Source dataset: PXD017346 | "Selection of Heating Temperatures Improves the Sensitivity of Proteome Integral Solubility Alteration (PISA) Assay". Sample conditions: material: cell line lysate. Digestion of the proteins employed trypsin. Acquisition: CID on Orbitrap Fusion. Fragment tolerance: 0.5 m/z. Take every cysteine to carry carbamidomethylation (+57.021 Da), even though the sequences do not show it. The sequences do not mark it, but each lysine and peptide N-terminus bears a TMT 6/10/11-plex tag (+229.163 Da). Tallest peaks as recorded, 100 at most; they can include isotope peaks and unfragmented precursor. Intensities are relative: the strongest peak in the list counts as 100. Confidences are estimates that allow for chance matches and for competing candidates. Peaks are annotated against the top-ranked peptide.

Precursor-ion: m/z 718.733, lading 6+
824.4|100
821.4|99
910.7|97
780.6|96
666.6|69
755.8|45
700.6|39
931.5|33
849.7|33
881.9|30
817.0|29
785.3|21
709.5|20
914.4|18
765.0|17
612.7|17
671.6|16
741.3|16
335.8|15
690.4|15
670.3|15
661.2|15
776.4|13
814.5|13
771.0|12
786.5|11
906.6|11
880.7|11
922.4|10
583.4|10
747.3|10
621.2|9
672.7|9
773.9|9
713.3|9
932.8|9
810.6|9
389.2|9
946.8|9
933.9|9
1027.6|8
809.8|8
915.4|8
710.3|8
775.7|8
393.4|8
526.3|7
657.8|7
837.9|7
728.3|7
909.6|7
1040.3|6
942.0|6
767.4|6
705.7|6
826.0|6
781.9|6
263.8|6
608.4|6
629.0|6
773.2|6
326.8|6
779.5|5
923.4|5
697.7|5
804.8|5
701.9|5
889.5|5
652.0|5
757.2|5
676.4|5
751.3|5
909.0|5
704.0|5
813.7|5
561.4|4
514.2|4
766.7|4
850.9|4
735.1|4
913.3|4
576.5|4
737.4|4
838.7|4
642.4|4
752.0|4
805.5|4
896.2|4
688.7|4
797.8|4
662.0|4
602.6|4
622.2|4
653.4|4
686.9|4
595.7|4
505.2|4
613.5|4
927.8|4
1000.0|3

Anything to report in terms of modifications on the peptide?
No, there is none to report.

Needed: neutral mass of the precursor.
(m/z − 1.00728) × 6 = 4306.354 Da.

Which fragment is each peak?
[(335.8, "y6 2+"), (389.2, "y3"), (526.3, "y4"), (583.4, "y5"), (642.4, "b5"), (666.6, "b11 2+"), (670.3, "y6"), (709.5, "b18 3+"), (747.3, "b19 3+"), (755.8, "y13 2+"), (771.0, "y18 3+"), (776.4, "b20 3+"), (785.3, "y7"), (786.5, "y7 M+1"), (824.4, "b14 2+ or a7"), (880.7, "b15 2+"), (914.4, "y8"), (915.4, "y8 M+1"), (931.5, "b16 2+"), (1027.6, "y9")]

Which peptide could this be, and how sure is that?
QGGLGPIRIPLLSDLTHQISKDYGVYLEDSGHTLR, near certain, 99%

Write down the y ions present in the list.
y3, y4, y5, y6, y7, y8, y9, y13 and y18.

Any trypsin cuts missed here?
The missed-cleavage count is 2, with no cut after R8 and K21.

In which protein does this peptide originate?
Peroxiredoxin-4 (PRDX4, Q13162), residues 166 to 200.